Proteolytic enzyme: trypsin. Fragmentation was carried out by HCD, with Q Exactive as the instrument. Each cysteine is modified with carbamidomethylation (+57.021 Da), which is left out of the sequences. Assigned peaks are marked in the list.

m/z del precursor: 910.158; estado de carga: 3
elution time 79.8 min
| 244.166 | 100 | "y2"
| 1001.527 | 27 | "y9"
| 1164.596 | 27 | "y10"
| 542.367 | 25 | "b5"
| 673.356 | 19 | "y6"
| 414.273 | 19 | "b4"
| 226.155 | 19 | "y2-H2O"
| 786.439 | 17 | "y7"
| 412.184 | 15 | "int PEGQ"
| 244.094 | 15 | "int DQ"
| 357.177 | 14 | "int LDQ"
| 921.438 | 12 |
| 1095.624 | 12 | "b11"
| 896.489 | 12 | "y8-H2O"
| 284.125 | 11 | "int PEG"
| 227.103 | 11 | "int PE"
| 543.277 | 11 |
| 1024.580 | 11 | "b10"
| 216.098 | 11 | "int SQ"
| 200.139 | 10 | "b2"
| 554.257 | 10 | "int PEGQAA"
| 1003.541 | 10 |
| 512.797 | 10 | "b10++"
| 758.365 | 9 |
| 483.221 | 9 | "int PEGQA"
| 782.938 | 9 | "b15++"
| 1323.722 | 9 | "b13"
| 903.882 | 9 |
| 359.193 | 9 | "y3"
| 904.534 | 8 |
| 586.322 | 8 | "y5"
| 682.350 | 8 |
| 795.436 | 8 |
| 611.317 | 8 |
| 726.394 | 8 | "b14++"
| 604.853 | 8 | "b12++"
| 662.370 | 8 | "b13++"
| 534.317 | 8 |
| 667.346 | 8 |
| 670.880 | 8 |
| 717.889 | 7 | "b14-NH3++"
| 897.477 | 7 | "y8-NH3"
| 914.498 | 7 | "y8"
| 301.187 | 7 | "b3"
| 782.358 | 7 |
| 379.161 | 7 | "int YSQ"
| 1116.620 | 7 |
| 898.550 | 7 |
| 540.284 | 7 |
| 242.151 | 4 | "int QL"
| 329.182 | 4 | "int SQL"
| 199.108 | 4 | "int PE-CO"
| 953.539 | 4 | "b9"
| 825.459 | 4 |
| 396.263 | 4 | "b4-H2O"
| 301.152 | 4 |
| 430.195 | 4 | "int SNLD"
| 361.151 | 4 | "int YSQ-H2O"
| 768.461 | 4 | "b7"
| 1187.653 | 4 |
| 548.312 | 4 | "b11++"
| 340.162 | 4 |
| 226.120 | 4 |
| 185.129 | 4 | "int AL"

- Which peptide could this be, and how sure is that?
  KATLKPEGQAALDQLYSQLSNLDPK
Estimated confidence: 0.99

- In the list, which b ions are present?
  b2, b3, b4, b5, b7, b9, b10, b11, b12, b13, b14 and b15.